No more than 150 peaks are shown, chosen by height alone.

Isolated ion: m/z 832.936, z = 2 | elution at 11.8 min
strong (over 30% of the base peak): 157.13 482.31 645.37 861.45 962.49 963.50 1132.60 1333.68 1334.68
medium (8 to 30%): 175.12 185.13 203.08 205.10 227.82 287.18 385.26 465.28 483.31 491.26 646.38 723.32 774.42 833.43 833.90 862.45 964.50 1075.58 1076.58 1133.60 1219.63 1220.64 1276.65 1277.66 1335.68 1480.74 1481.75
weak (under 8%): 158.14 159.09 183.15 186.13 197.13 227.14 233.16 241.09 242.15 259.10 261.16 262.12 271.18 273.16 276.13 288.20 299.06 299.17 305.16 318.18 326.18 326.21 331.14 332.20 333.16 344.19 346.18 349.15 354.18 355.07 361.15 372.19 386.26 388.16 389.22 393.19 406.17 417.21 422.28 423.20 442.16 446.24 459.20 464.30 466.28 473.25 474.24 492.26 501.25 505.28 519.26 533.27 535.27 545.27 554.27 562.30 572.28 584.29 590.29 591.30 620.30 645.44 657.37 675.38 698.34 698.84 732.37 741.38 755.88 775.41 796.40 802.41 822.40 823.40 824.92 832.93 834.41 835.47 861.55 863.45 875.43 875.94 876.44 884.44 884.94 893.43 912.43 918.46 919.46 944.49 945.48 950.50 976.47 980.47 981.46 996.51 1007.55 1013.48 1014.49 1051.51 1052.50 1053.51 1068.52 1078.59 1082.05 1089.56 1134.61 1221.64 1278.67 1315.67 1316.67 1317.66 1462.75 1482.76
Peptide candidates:
1. ALFGGSGITSEYPPLR (prob. 99%)
PTMs: none | Matched intensity: 74% | Backbone bonds with an ion: 14 of 15 | Measured neutral mass: 1663.857 Da | Residues whose order the peaks leave open: A1-L2
Identified fragments: 175.12 -> y1+ | 288.20 -> y2+ | 385.26 -> y3+ | 482.31 -> y4+ | 645.37 -> y5+ | 774.42 -> y6+ | 861.45 -> y7+ | 962.49 -> y8+ | 1075.58 -> y9+ | 1132.60 -> y10+ | 1219.63 -> y11+ | 1276.65 -> y12+ | 1333.68 -> y13+ | 1480.74 -> y14+ | 185.13 -> b2+ | 332.20 -> b3+ | 389.22 -> b4+ | 446.24 -> b5+ | 533.27 -> b6+ | 590.29 -> b7+ | 271.18 -> y2-NH3+ | 464.30 -> y4-H2O+ | 465.28 -> y4-NH3+ | 944.49 -> y8-H2O+ | 1315.67 -> y13-H2O+ | 572.28 -> b7-H2O+ | 157.13 -> a2+ | 505.28 -> a6+ | 562.30 -> a7+ | 205.10 -> int. FG | 233.16 -> int. LF-CO | 259.10 -> int. GGSG | 261.16 -> int. LF | 262.12 -> int. FGG | 318.18 -> int. LFG | 349.15 -> int. FGGS | 158.14 -> a2+ 13C | 186.13 -> b2+ 13C | 386.26 -> y3+ 13C | 466.28 -> y4-NH3+ 13C | 483.31 -> y4+ 13C | 591.30 -> b7+ 13C | 646.38 -> y5+ 13C | 775.41 -> y6+ 13C | 862.45 -> y7+ 13C | 863.45 -> y7+ 13C2 | 945.48 -> y8-H2O+ 13C | 963.50 -> y8+ 13C | 964.50 -> y8+ 13C2 | 1076.58 -> y9+ 13C | 1133.60 -> y10+ 13C | 1134.61 -> y10+ 13C2 | 1220.64 -> y11+ 13C | 1221.64 -> y11+ 13C2 | 1277.66 -> y12+ 13C | 1278.67 -> y12+ 13C2 | 1316.67 -> y13-H2O+ 13C | 1334.68 -> y13+ 13C | 1335.68 -> y13+ 13C2 | 1481.75 -> y14+ 13C | 1482.76 -> y14+ 13C2

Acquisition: Bacterial colonies isolated from retail chicken meat, screened with a chromogenic hippuricase assay for Campylobacter jejuni, were analysed by shotgun proteomics to verify species identity. Isolates with both positive and negative enzymatic results were included. Colonies lysed in urea or SDS loading buffer with heat, short SDS-PAGE stacking into one band, in-gel trypsin digestion, desalting; nanoLC C18 20-min gradient, Orbitrap Exploris 240 positive mode DDA. Digestion was done with trypsin. Data acquired on Orbitrap Exploris 240.